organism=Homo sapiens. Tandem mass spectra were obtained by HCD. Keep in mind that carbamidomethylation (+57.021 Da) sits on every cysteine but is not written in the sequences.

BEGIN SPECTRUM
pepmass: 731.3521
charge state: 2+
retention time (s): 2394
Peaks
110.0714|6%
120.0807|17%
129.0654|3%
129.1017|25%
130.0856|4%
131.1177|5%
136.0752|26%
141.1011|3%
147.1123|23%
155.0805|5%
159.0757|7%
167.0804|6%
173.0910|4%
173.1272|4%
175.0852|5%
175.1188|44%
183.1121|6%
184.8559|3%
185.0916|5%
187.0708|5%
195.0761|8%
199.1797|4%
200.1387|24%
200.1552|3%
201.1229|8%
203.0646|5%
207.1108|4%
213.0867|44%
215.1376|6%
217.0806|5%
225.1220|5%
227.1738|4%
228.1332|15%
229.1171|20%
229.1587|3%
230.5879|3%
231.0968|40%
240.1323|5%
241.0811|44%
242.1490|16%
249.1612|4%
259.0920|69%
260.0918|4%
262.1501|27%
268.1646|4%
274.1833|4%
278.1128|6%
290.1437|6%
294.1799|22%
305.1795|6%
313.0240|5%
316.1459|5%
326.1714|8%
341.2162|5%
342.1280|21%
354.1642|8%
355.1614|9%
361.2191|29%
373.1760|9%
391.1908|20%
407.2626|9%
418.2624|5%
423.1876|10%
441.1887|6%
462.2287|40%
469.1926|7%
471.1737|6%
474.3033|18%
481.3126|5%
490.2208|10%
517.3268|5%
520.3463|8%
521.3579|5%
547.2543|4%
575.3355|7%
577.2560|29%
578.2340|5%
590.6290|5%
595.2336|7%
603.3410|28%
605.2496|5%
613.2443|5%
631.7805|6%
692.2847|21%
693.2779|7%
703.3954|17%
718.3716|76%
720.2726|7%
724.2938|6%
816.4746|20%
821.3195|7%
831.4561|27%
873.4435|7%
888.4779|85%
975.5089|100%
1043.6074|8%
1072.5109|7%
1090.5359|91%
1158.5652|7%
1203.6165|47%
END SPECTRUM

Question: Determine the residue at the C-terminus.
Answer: Arginine, symbol R.

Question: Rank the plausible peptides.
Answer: EELDSGLDELSVR
Conf.: fairly confident
Also possible: none found

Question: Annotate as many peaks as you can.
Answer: 175.1188 is y1 | 274.1833 is y2 | 361.2191 is y3 | 474.3033 is y4 | 603.3410 is y5 | 718.3716 is y6 | 831.4561 is y7 | 888.4779 is y8 | 975.5089 is y9 | 1090.5359 is y10 | 1203.6165 is y11 | 259.0920 is b2 | 241.0811 is b2-H2O | 354.1642 is b3-H2O | 469.1926 is b4-H2O | 613.2443 is b6-H2O | 231.0968 is a2 | 173.1272 is internal LS-CO | 183.1121 is internal LS-H2O | 201.1229 is internal LS | 203.0646 is internal DS | 229.1171 is internal LD

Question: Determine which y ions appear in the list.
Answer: y1, y2, y3, y4, y5, y6, y7, y8, y9, y10 and y11.

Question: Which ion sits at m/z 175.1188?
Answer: The annotation at m/z 175.1188 is y1, which stands for the last residue (R), charge 1+.

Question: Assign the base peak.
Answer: For m/z 975.5089, the assignment is y9: the last 9 residues (SGLDELSVR), charge 1+.